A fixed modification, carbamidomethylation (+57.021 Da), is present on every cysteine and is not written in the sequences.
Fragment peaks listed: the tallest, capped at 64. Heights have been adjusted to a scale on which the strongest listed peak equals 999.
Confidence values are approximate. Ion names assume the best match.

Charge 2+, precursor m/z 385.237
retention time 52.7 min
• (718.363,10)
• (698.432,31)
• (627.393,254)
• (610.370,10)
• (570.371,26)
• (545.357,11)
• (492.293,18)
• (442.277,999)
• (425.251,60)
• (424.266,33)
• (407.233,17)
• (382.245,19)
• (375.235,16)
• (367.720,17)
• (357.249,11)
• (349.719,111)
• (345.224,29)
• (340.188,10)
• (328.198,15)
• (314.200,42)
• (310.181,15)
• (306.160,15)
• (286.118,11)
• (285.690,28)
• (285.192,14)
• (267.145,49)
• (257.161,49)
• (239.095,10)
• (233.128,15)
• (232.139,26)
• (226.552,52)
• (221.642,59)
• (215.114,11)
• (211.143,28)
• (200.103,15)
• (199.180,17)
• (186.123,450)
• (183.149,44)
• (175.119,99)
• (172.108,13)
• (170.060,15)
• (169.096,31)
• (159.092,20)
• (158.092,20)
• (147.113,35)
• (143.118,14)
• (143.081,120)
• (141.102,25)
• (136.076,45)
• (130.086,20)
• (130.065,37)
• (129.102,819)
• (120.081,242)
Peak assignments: y1 +R 175.12, y2 +G 232.14, y3 +L 345.22, y4 +P 442.28, y4^2+ 221.64, y5 +K 570.37, y5^2+ 285.69, y6 +G 627.39, y6^2+ 314.20, y7 +A 698.43, y7^2+ 349.72, b2 +AA 143.08, b3 +G 200.10, b4 +K 328.20, b5 +P 425.25, y1-NH3 158.09, y2-NH3 215.11, y4-H2O 424.27, y6-NH3 610.37, a3 172.11, internal PL-CO 183.15, internal GK 186.12, internal PL 211.14, internal AGK 257.16
Best match: AAGKPLGR
Certainty: high, 99%
Mods: none
Source protein: Large ribosomal subunit protein uL13 (rplM, H9U9R4)
Species: Fervidobacterium pennivorans
Stretches of unproven order: none

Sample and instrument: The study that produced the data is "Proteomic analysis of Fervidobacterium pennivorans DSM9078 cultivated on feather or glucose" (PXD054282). Species of origin: Fervidobacterium pennivorans DSM 9078. Sample details: strain: DSM 9078; genome: CP003260. Cleaved with trypsin. The experiment used Orbitrap Exploris 480 as its mass spectrometer.